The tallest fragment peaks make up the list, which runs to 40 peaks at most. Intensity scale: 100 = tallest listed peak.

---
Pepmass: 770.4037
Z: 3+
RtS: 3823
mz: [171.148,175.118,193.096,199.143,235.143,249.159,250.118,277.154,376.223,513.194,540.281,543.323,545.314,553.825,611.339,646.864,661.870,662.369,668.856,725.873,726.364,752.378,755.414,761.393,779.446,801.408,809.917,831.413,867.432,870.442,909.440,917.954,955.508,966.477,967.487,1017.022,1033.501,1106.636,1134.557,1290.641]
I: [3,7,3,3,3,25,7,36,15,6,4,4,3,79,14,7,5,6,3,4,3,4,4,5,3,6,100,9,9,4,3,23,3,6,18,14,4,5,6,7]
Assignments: 175.118 is y1, 543.323 is y5, 1106.636 is y10, 553.825 is y10^2, 611.339 is y11^2, 668.856 is y12^2, 725.873 is y13^2, 761.393 is y14^2, 809.917 is y15^2, 867.432 is y16^2, 917.954 is y17^2, 967.487 is y18^2, 1017.022 is y19^2, 277.154 is b2, 376.223 is b3, 779.446 is y7-NH3, 545.314 is y10-NH3^2, 801.408 is y15-NH3^2, 909.440 is y17-NH3^2, 249.159 is a2, 171.148 is int VV-CO, 199.143 is int VV, 513.194 is int PANDD
Best hit: IYVVTDPANDDPVNPRPGTLR 99%
Modifications: none
Precursor error: +3.5 ppm
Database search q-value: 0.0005
Precursor neutral mass: 2308.189 Da
Order taken from the database: I1-Y2, P12-R16, P17-L20

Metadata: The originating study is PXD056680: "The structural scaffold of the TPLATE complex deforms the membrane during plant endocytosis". This one is from Arabidopsis thaliana. Cleavage enzyme: trypsin.